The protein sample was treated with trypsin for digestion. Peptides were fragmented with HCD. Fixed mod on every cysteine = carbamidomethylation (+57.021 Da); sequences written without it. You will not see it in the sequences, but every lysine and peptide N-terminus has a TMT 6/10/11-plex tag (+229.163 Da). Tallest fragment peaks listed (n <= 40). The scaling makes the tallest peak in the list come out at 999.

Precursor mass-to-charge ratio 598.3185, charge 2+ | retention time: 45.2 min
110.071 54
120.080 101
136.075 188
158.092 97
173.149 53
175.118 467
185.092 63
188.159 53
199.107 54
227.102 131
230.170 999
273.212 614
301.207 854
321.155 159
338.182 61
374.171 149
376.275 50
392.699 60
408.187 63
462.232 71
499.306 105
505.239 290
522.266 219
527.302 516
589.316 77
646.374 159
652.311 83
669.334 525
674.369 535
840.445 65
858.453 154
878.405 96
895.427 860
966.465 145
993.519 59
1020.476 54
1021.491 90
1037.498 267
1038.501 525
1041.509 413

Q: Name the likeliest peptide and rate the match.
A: {"APEFPSYR": 0.99}

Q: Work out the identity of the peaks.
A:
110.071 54 n/a
120.080 101 Imm-F
136.075 188 Imm-Y
158.092 97 y1-NH3
173.149 53 n/a
175.118 467 y1
185.092 63 int(PS)
188.159 53 n/a
199.107 54 int(PE-CO)
227.102 131 int(PE)
230.170 999 cleaved tag
273.212 614 a1
301.207 854 b1
321.155 159 y2-NH3
338.182 61 y2
374.171 149 int(PEF)
376.275 50 n/a
392.699 60 n/a
408.187 63 y3-NH3
462.232 71 n/a
499.306 105 a3
505.239 290 y4-NH3
522.266 219 y4
527.302 516 b3
589.316 77 parent-H2O 2+
646.374 159 a4
652.311 83 y5-NH3
669.334 525 y5
674.369 535 b4
840.445 65 b6-H2O
858.453 154 b6
878.405 96 y7-NH3
895.427 860 y7
966.465 145 n/a
993.519 59 n/a
1020.476 54 n/a
1021.491 90 n/a
1037.498 267 n/a
1038.501 525 n/a
1041.509 413 n/a

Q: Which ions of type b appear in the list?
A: b1, b3, b4 and b6.

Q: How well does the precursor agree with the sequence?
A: The m/z should be 598.3191 in theory, so the error is -1.0 ppm.

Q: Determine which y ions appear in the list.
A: y1, y2, y4, y5 and y7.